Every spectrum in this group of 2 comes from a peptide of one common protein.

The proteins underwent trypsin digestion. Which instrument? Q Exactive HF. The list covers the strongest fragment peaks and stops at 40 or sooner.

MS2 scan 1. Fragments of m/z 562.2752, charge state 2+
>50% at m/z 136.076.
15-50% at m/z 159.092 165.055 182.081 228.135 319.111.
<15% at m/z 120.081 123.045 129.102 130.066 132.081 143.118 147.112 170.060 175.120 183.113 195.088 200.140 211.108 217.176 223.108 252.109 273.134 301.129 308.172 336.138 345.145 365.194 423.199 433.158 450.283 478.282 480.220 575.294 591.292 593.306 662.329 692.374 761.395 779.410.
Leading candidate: LGHGLDVSYY
Assignment confidence: near certain
Peak annotations:
182.081	y1 +Y
345.145	y2 +Y
308.172	b3 +LGH
365.194	b4 +G
478.282	b5 +L
593.306	b6 +D
692.374	b7 +V
779.410	b8 +S
575.294	b6-H2O
761.395	b8-H2O
143.118	a2
450.283	a5
252.109	internal-GHG
423.199	internal-HGLD
136.076	immonium Y

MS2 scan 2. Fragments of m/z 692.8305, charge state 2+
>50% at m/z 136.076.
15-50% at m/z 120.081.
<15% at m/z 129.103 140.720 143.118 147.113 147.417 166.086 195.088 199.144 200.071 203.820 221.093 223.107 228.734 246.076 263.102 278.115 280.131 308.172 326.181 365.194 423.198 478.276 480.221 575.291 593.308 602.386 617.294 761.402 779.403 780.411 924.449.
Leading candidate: LGHGLDVSYYNF
Assignment confidence: near certain
Peak annotations:
166.086	y1 +F
280.131	y2 +N
308.172	b3 +LGH
365.194	b4 +G
478.276	b5 +L
593.308	b6 +D
779.403	b8 +VS
263.102	y2-NH3
575.291	b6-H2O
761.402	b8-H2O
924.449	b9-H2O
143.118	a2
195.088	internal-GH
278.115	internal-YN
423.198	internal-HGLD
120.081	immonium F
136.076	immonium Y

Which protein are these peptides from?
Uncharacterized protein (AFUA_1G13670, E9R0F1, Aspergillus fumigatus).

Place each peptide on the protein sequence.
LGHGLDVSYY (90-99), LGHGLDVSYYNF (90-101).

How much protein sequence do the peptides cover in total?
The sequence coverage is 12 of 260 residues, equal to 5%.